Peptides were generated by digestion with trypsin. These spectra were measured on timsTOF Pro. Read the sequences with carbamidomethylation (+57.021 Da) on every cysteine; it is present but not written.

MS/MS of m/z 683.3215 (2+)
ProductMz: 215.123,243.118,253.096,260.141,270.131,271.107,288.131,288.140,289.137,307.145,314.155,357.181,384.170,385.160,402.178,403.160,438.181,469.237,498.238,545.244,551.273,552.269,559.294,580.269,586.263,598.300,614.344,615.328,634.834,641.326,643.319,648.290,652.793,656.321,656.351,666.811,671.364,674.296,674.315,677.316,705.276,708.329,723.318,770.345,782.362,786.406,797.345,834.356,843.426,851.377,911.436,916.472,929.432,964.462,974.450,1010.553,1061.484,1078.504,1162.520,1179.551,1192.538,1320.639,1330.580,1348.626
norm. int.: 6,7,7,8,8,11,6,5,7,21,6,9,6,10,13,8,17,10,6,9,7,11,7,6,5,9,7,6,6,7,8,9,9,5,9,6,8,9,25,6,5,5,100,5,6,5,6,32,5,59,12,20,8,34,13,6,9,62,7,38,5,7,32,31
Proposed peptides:
1) WTNVQGELMCK - high, 99%
Chemical formula: C58H92N16O18S2
Intensity explained: 30%
Bond coverage: 6 of 10
Residues the ladder does not order: V4-E7, C10-K11
Assignments:
260.141 a2
307.145 y2
384.170 b3-H2O
402.178 b3
438.181 y3
551.273 y4
674.315 parent-H2O 2+
911.436 b8-NH3
964.462 y8
1061.484 y9-NH3
1078.504 y9
1162.520 y10-NH3
1179.551 y10